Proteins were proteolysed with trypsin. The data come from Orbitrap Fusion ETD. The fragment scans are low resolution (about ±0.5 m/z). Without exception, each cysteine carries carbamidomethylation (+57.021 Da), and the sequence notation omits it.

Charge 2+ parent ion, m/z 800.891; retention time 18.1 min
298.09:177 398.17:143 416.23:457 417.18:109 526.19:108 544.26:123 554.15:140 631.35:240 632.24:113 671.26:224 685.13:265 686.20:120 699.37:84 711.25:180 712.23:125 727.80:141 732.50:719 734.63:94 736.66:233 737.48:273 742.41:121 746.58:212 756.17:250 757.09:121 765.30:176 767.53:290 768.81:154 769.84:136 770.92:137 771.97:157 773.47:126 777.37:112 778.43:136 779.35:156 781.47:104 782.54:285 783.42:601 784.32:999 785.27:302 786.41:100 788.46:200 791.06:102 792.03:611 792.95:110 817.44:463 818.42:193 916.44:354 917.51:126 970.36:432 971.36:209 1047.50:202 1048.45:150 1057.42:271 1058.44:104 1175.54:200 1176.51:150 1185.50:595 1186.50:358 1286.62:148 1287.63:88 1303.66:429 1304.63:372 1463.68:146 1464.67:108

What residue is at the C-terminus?
Lysine, symbol K.

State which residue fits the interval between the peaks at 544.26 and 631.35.
The residue matching the gap of 87.09 is serine (S), residue mass 87.03.

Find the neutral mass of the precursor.
With 1.00728 as the proton mass, (m/z − 1.00728) × 2 = 1599.767 Da.

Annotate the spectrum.
416.23 (y4); 544.26 (y5 +K); 631.35 (y6 +S); 817.44 (y7 +W); 916.44 (y8 +V); 1047.50 (y9 +M); 1175.54 (y10 +Q); 1303.66 (y11 +Q); 1463.68 (y12 +C); 732.50 (y12(2+)); 298.09 (b2 +HC); 554.15 (b4 +QQ); 685.13 (b5 +M); 784.32 (b6 +V); 970.36 (b7 +W); 1057.42 (b8 +S); 1185.50 (b9 +K); 727.80 (b12(2+) +PTA); 1286.62 (y11-NH3); 526.19 (a4); 398.17 (a3 or y4-H2O); 792.03 (precursor-H2O(2+)); 417.18 (y4 iso1); 632.24 (y6 iso1); 686.20 (b5 iso1); 785.27 (b6 iso1); 818.42 (y7 iso1); 917.51 (y8 iso1); 971.36 (b7 iso1); 1048.45 (y9 iso1); 1058.44 (b8 iso1); 1176.51 (y10 iso1); 1186.50 (b9 iso1); 1287.63 (y11-NH3 iso1); 1304.63 (y11 iso1); 1464.67 (y12 iso1)

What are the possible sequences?
HCQQMVWSKPTAK [99%]

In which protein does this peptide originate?
Prosaposin (Psap, Q61207), residues 47 to 59.

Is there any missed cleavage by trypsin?
There are none.